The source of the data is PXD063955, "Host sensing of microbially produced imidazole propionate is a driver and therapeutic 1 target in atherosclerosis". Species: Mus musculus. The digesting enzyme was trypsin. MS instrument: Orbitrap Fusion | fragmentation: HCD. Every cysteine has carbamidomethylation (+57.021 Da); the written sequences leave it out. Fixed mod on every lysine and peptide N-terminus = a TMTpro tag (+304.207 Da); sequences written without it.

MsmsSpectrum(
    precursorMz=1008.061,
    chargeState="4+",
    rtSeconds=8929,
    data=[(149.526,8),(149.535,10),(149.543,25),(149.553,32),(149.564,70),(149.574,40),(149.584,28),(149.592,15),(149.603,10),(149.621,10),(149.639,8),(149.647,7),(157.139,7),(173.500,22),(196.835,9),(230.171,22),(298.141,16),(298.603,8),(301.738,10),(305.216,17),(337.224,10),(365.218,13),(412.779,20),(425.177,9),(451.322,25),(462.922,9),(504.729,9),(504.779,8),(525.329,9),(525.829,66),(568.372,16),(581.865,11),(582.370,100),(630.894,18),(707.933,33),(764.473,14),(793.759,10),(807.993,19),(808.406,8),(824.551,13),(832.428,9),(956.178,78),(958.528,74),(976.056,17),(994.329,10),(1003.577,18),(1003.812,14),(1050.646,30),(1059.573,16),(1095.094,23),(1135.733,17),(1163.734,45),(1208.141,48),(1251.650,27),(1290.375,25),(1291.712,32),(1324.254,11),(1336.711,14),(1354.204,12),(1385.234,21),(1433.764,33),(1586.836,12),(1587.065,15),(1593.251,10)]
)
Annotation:
* 298.141 = int. PEA
* 305.216 = cleaved tag
* 365.218 = int. LPPG
* 412.779 = b2++
* 451.322 = y1
* 525.829 = b4++
* 582.370 = b5++
* 630.894 = b6++
* 707.933 = b8++
* 764.473 = b9++
* 807.993 = b10++
* 824.551 = b2
* 956.178 = y26+++
* 958.528 = y16++
* 1003.812 = p-NH3++++
* 1050.646 = b4
* 1059.573 = y18++
* 1095.094 = y19++
* 1135.733 = a5
* 1163.734 = b5
* 1208.141 = y21++
* 1251.650 = y22++
* 1336.711 = y24++
* 1385.234 = y25++
* 1433.764 = y26++
Plausible peptides:
  SKPELPPGLSPEATTPVTPSRPEGGETGLSK 90%
Matched intensity: 56%
Protein's organism: Mus musculus